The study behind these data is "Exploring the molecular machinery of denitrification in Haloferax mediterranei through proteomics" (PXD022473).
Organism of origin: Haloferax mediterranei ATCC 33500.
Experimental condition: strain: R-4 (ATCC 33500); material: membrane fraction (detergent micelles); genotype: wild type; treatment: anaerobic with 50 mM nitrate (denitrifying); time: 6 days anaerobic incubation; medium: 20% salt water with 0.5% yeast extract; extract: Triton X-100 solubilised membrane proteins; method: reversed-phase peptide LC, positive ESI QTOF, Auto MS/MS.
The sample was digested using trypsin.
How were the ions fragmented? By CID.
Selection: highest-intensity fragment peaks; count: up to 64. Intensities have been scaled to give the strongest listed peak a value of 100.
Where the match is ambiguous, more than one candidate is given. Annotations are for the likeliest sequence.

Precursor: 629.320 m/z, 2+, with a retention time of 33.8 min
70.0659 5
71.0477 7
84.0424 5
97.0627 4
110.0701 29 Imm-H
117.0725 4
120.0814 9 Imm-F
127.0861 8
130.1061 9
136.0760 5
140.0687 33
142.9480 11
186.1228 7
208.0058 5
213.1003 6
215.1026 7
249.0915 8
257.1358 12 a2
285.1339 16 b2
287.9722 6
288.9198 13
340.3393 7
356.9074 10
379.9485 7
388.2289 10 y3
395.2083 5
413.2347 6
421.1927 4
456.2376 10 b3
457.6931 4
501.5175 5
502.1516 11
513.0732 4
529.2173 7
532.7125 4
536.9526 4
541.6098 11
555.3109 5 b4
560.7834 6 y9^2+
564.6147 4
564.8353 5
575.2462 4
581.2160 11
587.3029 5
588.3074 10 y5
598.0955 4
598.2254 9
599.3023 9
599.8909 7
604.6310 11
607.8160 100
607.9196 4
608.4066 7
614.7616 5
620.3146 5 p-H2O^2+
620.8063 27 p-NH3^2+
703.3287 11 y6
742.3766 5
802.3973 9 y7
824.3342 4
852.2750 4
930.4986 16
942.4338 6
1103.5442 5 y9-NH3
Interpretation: HFK[+43.0058]VDAENVR, probability 0.80; else anything else, probability 0.20
Observed mass: 1256.625 Da